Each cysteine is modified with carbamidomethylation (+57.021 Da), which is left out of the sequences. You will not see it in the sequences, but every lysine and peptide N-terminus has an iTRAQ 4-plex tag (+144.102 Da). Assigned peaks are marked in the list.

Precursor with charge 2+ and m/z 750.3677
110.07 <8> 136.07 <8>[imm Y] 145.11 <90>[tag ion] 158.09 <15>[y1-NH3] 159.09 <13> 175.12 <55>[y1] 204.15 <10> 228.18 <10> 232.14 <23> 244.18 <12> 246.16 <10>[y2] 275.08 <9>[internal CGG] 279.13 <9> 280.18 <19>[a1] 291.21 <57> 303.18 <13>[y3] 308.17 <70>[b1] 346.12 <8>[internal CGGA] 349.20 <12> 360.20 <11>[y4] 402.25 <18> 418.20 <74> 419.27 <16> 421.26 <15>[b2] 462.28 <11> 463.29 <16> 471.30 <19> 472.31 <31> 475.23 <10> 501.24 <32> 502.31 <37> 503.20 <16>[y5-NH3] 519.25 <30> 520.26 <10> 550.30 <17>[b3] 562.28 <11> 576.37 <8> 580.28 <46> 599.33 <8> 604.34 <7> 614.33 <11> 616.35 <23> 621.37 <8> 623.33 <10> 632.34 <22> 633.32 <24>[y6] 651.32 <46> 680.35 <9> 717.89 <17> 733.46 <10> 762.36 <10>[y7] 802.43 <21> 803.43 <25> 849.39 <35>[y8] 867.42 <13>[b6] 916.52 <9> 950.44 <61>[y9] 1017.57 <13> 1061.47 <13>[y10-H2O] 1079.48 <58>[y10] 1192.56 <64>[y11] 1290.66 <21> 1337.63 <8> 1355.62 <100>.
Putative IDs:
1. YIETSELCGGAR (99%)
Modifications: only the fixed ones | Precursor error: +0.0 ppm | Share of listed intensity explained: 42% | Cleavages seen: 10 of 11 | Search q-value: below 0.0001 | Protein: Dynamin-1-like protein (Dnm1l, Q8K1M6) | Protein's organism: Mus musculus

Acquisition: Derived from Mus musculus. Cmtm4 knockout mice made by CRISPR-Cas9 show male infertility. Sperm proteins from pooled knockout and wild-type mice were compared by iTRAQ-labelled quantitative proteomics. Sample conditions: material: sperm; itraq mix: Cmtm4 knockout and wild type. Digestion of the proteins employed trypsin. Analysis was carried out on Q Exactive.